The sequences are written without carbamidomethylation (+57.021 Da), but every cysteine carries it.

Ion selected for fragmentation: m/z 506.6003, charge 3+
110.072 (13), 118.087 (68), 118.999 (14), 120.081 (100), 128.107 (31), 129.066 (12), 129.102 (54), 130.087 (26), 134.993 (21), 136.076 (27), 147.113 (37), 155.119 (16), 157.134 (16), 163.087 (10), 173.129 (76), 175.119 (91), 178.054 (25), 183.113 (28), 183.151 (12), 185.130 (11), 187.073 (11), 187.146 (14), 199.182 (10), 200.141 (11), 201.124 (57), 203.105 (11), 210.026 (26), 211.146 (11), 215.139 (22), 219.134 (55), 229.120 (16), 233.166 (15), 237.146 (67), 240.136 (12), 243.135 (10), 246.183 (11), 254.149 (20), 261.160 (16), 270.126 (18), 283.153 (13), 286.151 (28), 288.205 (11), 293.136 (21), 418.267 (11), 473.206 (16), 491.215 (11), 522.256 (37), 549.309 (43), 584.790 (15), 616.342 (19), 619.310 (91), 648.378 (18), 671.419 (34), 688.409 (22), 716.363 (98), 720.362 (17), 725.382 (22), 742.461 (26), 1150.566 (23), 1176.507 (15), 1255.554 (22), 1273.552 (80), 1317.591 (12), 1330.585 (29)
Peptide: LEDHKFDLSTITV (prob. 0.90)
Chemical formula: C68H108N16O23
Precursor mass error: +1.1 ppm
Bonds covered: 3 of 12
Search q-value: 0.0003
Source protein: Large ribosomal subunit protein bL28m (MRPL24, P36525)
Protein positions: 246-258
Organism: Saccharomyces cerevisiae
Stretches of unproven order: L1-E2, D3-I11
Matched peaks: 118.087 [y1] | 219.134 [y2] | 243.135 [b2] | 201.124 [y2-H2O] | 584.790 [b10-H2O^2] | 215.139 [a2] | 110.072 [imm. H] | 120.081 [imm. F]

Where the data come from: Species in the dataset: Chlamydomonas reinhardtii and Saccharomyces cerevisiae. The study asks how the ER membrane protein Ema19 affects the fate of mitochondrial precursor proteins that fail to be imported in yeast. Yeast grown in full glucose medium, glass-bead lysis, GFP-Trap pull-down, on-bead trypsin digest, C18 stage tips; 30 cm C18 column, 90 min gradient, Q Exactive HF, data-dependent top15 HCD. The digest was prepared with trypsin. The mass spectrometer used for acquisition was Q Exactive HF. These are deconvoluted peaks, so an ion of higher charge, the precursor included, can appear at its 1+ m/z.